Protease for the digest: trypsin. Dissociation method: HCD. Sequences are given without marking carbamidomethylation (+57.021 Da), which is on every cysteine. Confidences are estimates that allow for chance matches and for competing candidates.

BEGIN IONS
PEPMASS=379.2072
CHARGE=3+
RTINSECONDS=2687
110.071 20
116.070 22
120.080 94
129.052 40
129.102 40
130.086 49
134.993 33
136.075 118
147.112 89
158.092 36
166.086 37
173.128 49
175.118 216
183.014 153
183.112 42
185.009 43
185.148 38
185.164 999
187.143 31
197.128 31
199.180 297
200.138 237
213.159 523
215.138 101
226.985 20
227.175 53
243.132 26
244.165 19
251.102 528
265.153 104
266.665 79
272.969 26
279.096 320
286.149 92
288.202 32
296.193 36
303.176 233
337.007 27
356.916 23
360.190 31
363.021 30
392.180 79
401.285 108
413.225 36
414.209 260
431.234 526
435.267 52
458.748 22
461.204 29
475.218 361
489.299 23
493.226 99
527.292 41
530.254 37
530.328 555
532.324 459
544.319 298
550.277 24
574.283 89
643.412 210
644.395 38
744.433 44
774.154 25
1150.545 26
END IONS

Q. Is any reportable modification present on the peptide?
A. No.

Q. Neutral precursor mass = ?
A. 1134.600 Da, which is the difference m/z − 1.00728 multiplied by 3.

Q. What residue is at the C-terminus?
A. Arginine, symbol R.

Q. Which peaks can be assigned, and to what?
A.
Y immonium 136.075
y1-NH3 158.092
y1 175.118
a2 251.102
b2 279.096
y2-NH3 286.149
y2 303.176
b3 392.180
y3-H2O 413.225
y3-NH3 414.209
y3 431.234
b4-H2O 475.218
b4 493.226
y4-NH3 527.292
y4 544.319
b5-H2O 574.283
y6 744.433

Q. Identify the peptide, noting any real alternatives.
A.
* DYLTVLQQR [0.99]